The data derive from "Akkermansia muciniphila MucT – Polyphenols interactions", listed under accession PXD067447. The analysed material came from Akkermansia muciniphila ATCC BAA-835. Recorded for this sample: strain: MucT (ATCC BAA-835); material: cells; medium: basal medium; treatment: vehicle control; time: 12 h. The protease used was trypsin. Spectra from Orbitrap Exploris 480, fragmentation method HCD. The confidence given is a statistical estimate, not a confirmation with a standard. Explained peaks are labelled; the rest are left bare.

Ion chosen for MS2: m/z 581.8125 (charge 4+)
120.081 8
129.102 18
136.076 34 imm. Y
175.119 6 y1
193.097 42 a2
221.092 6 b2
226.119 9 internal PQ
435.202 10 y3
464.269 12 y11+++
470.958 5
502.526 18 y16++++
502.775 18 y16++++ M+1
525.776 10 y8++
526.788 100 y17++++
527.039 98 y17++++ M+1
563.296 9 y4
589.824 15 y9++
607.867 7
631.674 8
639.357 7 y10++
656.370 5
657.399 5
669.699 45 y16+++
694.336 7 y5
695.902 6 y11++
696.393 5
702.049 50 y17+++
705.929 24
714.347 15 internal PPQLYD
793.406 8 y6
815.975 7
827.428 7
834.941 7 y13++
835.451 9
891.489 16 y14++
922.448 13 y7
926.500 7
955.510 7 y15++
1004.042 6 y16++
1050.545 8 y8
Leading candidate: GYPPQLYDLVKKEVMKMER
Certainty: firm
Chemical formula: C105H170N26O29S2
Precursor mass error: +6.0 ppm
Share of listed intensity explained: 84%
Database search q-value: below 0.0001
Source protein: Redoxin domain protein (Amuc_2173, B2UPV2)
Measured neutral mass: 2323.221 Da
Order taken from the database: G1-Y2, Y7-D8, M17-E18